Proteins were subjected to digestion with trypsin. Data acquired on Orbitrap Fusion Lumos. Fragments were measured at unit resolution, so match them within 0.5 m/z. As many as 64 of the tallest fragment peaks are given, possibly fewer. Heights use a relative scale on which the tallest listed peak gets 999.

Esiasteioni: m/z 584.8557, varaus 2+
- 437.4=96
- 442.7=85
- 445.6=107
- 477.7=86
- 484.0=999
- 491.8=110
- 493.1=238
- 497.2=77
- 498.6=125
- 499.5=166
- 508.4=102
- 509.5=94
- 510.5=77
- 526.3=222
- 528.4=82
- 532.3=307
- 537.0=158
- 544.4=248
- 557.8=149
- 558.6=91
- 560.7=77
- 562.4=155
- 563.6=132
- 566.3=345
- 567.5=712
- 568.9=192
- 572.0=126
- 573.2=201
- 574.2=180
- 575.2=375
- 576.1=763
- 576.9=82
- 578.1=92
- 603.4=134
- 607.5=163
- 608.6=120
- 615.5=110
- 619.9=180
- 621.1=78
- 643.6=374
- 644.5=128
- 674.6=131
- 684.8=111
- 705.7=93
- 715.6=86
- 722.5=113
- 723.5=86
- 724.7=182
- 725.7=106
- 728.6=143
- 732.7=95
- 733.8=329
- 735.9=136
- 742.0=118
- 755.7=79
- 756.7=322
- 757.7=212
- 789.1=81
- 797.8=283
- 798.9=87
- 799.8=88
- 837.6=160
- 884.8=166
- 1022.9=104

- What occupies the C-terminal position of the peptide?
  Lysine [K].

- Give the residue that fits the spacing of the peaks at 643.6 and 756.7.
  Subtraction gives 113.1, which matches the residue mass of leucine or isoleucine (L/I) (113.1).

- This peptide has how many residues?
  Its length is 11 residues.

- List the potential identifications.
  GNLQIVVQVAK
P(correct): 0.99

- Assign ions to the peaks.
  445.6 y4 | 508.4 b5-H2O | 526.3 b5 | 544.4 y5 | 576.1 parent-H2O^2 | 607.5 b6-H2O | 643.6 y6 | 644.5 y6 13C | 724.7 b7 | 725.7 b7 13C | 756.7 y7 | 884.8 y8 | 1022.9 b10

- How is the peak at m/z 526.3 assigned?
  m/z 526.3 is due to b5, that is, the first 5 residues (GNLQI), charge 1+.